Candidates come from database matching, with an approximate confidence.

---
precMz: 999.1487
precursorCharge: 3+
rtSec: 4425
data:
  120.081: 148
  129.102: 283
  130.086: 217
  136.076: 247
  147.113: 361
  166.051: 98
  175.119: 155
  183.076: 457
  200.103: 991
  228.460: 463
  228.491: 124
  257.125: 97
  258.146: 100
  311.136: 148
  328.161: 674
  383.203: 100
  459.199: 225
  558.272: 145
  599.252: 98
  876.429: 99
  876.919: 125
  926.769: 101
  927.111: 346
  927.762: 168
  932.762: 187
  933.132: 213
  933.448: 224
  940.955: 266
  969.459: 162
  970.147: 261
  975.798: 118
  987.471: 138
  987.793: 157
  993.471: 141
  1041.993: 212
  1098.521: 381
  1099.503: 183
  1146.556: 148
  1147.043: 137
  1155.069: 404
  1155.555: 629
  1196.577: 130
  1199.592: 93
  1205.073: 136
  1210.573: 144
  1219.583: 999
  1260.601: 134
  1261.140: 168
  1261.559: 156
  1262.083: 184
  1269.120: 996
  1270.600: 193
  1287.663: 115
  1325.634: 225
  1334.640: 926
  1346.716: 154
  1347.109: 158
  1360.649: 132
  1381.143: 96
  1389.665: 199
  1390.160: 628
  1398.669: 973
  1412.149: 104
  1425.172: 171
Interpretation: AQQMVEILSDENRNLRQELEGCYEK
Match probability: 99%
Elemental formula: C124H203N37O45S2
Calculated monoisotopic mass: 2994.4175 Da
Precursor mass error: +2.3 ppm
Share of listed intensity explained: 67%
Cleavages seen: 12 of 24
Protein match: Angiomotin (AMOT, Q4VCS5)
Protein positions: 434-458
Species: Homo sapiens
Order not shown by the fragments: A1-Q2, S9-D10, N12-E20, G21-Y23
Peak annotations: 147.113 y1, 599.252 y5, 876.429 y14++, 940.955 y15++, 1041.993 y17++, 1098.521 y18++, 1155.069 y19++, 1219.583 y20++, 1269.120 y21++, 1334.640 y22++, 1398.669 y23++, 200.103 b2, 328.161 b3, 459.199 b4, 558.272 b5, 1360.649 b23++, 1425.172 b24++, 129.102 y1-H2O, 130.086 y1-NH3, 258.146 y2-H2O, 1146.556 y19-NH3++, 1210.573 y20-H2O++, 1260.601 y21-NH3++, 1325.634 y22-H2O++, 1389.665 y23-H2O++, 1390.160 y23-NH3++, 183.076 b2-NH3, 311.136 b3-NH3, 1270.600 b22-NH3++, 993.471 precursor-NH3+++, 257.125 int. QQ, 136.076 imm Y

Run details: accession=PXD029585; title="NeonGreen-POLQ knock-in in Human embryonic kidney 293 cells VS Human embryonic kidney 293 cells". The sample derives from Homo sapiens. Experimental condition: strain: HEK-293T; material: nuclear extract; extract: mNeonGreen-Trap immunoprecipitation. The proteins had been digested by trypsin. The mass spectrometer used was Orbitrap Exploris 480, with HCD as the fragmentation method.